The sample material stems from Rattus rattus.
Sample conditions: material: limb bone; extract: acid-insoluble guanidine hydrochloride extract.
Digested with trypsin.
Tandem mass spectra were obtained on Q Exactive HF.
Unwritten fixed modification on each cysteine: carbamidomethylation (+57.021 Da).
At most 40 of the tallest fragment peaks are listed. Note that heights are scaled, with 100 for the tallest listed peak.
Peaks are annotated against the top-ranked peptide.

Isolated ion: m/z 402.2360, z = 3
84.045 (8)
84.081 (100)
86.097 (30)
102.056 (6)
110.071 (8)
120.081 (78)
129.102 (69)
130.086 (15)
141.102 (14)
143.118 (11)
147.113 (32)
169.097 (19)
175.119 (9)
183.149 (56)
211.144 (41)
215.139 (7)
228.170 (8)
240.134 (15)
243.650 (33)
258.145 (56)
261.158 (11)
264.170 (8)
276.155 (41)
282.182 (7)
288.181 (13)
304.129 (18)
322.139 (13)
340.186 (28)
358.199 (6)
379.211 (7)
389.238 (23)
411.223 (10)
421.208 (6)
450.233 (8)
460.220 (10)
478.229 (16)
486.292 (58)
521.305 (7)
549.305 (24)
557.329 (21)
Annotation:
147.113  y1
276.155  y2
389.238  y3
486.292  y4
243.650  y4²⁺
557.329  y5
228.170  b2
549.305  b5
129.102  y1-H2O
130.086  y1-NH3
258.145  y2-H2O
211.144  b2-NH3
521.305  a5
141.102  int(AP-CO)
169.097  int(AP)
282.182  int(APL)
304.129  int(SSF-H2O)
322.139  int(SSF)
340.186  int(PLE)
411.223  int(APLE)
421.208  int(SSFV)
450.233  int(KSSF)
84.045  immonium E-H2O
84.081  immonium K-NH3
86.097  immonium L/I
102.056  immonium E
120.081  immonium F
Putative peptide: VKSSFVAPLEK [0.99]
Mods: none; Formula: C56H93N13O16; Intensity explained: 81%; Backbone bonds with an ion: 7 of 10